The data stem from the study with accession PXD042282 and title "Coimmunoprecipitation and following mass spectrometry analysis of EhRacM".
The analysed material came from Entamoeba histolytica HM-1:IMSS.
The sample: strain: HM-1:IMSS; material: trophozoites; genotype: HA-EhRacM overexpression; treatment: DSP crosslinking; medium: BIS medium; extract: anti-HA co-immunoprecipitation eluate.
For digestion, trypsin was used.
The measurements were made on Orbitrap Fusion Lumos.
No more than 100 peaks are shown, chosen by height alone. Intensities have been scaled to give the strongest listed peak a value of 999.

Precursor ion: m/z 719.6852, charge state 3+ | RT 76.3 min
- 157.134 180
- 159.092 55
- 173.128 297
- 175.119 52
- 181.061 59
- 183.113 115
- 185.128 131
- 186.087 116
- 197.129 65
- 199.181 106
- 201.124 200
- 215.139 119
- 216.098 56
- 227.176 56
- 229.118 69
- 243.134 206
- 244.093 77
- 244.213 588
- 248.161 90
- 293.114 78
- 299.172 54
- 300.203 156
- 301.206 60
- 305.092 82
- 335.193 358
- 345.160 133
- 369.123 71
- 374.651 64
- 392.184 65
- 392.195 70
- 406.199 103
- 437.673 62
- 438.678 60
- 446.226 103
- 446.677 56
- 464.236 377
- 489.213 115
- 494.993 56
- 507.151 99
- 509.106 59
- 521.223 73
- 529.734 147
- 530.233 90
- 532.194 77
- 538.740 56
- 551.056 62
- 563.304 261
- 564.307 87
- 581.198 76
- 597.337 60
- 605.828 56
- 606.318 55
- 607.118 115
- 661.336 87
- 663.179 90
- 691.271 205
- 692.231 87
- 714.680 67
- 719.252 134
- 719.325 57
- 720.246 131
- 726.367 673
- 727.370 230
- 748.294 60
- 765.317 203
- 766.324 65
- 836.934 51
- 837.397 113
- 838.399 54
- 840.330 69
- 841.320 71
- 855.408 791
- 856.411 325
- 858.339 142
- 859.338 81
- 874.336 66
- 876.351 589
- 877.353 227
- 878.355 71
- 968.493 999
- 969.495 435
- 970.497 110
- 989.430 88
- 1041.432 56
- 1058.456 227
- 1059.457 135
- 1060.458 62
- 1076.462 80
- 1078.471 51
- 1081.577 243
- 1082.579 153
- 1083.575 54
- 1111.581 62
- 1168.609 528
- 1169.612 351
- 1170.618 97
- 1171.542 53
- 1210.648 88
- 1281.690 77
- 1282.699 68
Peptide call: LAC(+57.02)GSSDGQISIIEYVESTK
Match probability: 99%
Modified residues: carbamidomethylation on C3 | Chemical formula: C91H149N23O35S | Monoisotopic mass: 2156.0307 Da | Mass error: +1.4 ppm | Share of listed intensity explained: 74% | Backbone bonds with an ion: 15 of 19 | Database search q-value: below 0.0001 | Organism: Entamoeba histolytica | Neutral mass: 2156.034 Da | Order not fixed by the main ion series: L1-A2, G4-S5, S6-D7, T19-K20
Peak annotations:
157.13 a2
159.09 y3-H2O^2
173.13 internal IS-CO
183.11 internal IS-H2O
185.13 b2
186.09 internal GQ
199.18 internal II-CO
201.12 internal IS
215.14 internal IE-CO
227.18 internal II
229.12 internal VE
243.13 internal IE
248.16 y2
293.11 internal EY
299.17 internal GQI
305.09 internal C(+57.02)GS
335.19 y3
345.16 b3
392.18 internal EYV
406.20 internal IEY
446.23 y4-H2O
464.24 y4
489.21 b5
521.22 internal EYVE
563.30 y5
564.31 y5 M+1
691.27 b7
726.37 y6
727.37 y6 M+1
748.29 b8
837.40 y7-H2O
838.40 y7-H2O M+1
855.41 y7
856.41 y7 M+1
858.34 b9-H2O
859.34 b9-H2O M+1
876.35 b9
877.35 b9 M+1
878.36 b9 M+2
968.49 y8
969.50 y8 M+1
970.50 y8 M+2
989.43 b10
1058.46 b11-H2O
1059.46 b11-H2O M+1
1060.46 b11-H2O M+2
1076.46 b11
1081.58 y9
1082.58 y9 M+1
1083.58 y9 M+2
1168.61 y10
1169.61 y10 M+1
1170.62 y10 M+2
1171.54 b12-H2O
1281.69 y11
1282.70 y11 M+1